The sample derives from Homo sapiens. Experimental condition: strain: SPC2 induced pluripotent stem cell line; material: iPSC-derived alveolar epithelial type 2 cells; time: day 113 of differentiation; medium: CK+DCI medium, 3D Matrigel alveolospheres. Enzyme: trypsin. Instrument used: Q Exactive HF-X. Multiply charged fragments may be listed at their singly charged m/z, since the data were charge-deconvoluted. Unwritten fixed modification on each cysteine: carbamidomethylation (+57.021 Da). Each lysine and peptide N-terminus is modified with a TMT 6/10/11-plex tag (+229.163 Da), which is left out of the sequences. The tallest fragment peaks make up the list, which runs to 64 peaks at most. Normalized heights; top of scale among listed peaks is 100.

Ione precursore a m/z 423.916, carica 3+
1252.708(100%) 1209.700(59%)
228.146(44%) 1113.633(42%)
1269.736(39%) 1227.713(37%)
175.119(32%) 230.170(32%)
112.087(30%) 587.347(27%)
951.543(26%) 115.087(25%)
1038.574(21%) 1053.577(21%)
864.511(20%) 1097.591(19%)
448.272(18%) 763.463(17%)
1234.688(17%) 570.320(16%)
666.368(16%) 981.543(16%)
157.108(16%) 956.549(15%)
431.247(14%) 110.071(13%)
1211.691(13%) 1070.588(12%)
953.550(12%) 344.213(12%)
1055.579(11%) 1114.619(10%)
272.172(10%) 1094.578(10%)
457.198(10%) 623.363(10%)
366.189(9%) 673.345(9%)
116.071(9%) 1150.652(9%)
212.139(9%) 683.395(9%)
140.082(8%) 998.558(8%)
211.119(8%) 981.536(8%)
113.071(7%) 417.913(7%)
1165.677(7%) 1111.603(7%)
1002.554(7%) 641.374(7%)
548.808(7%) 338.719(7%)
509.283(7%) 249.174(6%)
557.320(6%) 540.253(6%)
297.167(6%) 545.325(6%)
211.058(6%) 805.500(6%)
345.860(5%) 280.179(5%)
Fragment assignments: 175.119 = y1 +R; 272.172 = y2 +P; 683.395 = y6; 344.213 = b1 +N; 431.247 = b2 +S; 587.347 = b3 +R; 157.108 = y1-H2O; 666.368 = y6-NH3; 570.320 = b3-NH3; 981.543 = b7-NH3; 417.913 = precursor-H2O+++; 1269.736 = precursor; 112.087 = R-NH3 immonium; 230.170 = cleaved tag
Best candidate: NSRPTGRPR
ID confidence: firm
Runners-up: none
Mods: only the fixed ones
Matched intensity: 26%
Taxon: Homo sapiens